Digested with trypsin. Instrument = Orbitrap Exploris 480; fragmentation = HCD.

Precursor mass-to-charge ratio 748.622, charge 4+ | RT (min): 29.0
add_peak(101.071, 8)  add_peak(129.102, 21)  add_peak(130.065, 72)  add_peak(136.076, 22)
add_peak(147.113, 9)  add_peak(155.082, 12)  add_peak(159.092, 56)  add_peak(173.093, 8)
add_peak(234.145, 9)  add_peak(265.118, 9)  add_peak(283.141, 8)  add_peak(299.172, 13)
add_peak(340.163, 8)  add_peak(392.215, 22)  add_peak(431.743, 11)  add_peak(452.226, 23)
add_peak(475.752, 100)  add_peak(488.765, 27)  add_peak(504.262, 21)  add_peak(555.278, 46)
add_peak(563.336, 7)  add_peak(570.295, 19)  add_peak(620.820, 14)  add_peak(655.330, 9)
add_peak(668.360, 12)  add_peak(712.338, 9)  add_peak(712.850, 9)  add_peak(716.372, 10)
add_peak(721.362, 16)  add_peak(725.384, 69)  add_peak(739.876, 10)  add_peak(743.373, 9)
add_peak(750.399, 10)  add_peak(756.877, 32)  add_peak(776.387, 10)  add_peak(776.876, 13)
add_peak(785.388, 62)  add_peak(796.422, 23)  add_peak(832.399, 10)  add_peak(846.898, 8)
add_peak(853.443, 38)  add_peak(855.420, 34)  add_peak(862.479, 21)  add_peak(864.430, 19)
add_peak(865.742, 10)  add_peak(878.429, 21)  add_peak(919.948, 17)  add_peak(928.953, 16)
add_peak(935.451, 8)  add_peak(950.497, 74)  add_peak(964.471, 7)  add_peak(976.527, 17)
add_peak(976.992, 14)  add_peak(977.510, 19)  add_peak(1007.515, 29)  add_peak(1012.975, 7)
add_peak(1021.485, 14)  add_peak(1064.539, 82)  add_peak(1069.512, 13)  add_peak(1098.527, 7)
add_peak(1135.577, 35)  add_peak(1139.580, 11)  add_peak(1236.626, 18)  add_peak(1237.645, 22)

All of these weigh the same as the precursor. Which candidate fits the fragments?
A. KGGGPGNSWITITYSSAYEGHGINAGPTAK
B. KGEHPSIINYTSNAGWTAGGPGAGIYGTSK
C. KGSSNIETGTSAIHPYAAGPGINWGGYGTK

Candidate B.

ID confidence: 99%
Annotation: 475.752 is y10++, 1064.539 is y12, 950.497 is y10, 725.384 is y7, 785.388 is b15++, 555.278 is y5, 853.443 is y9, 1135.577 is y13, 756.877 is b14++, 1007.515 is y11, 488.765 is b9++, 796.422 is y8, 452.226 is b4, 136.076 is imm Y, 392.215 is y4, 129.102 is y1-H2O, 504.262 is y11++, 878.429 is b16++, 862.479 is b8, 570.295 is b10++, 1236.626 is y14, 919.948 is b17-H2O++, 976.527 is b9, 721.362 is b13++, 928.953 is b17++, 1021.485 is b20++, 620.820 is b11++, 776.876 is b15-NH3++, 299.172 is GAGI internal, 155.082 is GP internal, 668.360 is y6, 431.743 is b8++, 1139.580 is b10, 776.387 is b15-H2O++, 265.118 is YT internal, 147.113 is y1, 712.850 is b13-NH3++, 234.145 is y2, 655.330 is b12-H2O++, 173.093 is TA internal, 283.141 is AGGP internal, 964.471 is b18++, 1098.527 is b22++, 1012.975 is b20-NH3++